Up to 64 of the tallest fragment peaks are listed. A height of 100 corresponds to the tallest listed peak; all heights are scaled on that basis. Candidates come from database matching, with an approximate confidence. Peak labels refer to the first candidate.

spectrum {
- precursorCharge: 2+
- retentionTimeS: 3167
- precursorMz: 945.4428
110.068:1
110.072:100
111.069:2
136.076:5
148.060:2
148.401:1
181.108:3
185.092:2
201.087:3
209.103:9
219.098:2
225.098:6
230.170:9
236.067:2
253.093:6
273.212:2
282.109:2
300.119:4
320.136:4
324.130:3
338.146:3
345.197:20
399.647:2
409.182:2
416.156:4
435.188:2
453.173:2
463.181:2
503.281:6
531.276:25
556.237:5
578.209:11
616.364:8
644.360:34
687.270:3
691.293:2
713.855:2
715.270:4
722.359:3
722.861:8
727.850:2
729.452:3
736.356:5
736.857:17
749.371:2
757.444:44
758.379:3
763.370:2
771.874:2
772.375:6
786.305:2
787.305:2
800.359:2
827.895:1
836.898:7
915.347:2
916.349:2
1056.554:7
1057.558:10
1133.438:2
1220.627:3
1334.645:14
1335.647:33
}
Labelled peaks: 110.072 -> imm H; 136.076 -> imm Y; 148.060 -> y1; 181.108 -> HA-CO internal; 185.092 -> PS internal; 201.087 -> y2-H2O; 209.103 -> HA internal; 219.098 -> y2; 225.098 -> DH-CO internal; 230.170 -> intact tag; 253.093 -> DH internal; 282.109 -> PSD-H2O internal; 300.119 -> PSD internal; 320.136 -> HAE-H2O internal; 324.130 -> DHA internal; 338.146 -> HAE internal; 345.197 -> b1; 409.182 -> HAEA internal; 416.156 -> YDH internal; 453.173 -> DHAE internal; 463.181 -> PSDY internal; 503.281 -> a2; 531.276 -> b2; 556.237 -> y5; 578.209 -> PSDYD internal; 616.364 -> a3; 644.360 -> b3; 715.270 -> PSDYDH internal; 729.452 -> a4; 736.356 -> b10²⁺; 757.444 -> b4; 771.874 -> b11²⁺; 1056.554 -> b7; 1133.438 -> y10; 1334.645 -> b9
Proposed sequence: [TMT6plex]-DWILPSDYDHAEAE
Match probability: 99%
Mods: a TMT 6/10/11-plex tag on the N-terminus; Formula: C82[13C]4H121N18[15N]O29; Theoretical neutral mass: 1888.8682 Da; Explained intensity: 74%; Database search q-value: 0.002; From protein: Calumenin (Calu, O35783); Taxon: Rattus norvegicus; Peptide ends: one end was not made by the enzyme

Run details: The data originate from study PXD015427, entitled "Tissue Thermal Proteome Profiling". Species sampled: Rattus norvegicus. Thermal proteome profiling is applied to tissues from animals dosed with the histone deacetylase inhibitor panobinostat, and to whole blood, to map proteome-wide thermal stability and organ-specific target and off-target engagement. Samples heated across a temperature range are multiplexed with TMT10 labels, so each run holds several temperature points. The enzyme used for digestion was trypsin. Fragment spectra were generated by HCD and measured on Q Exactive.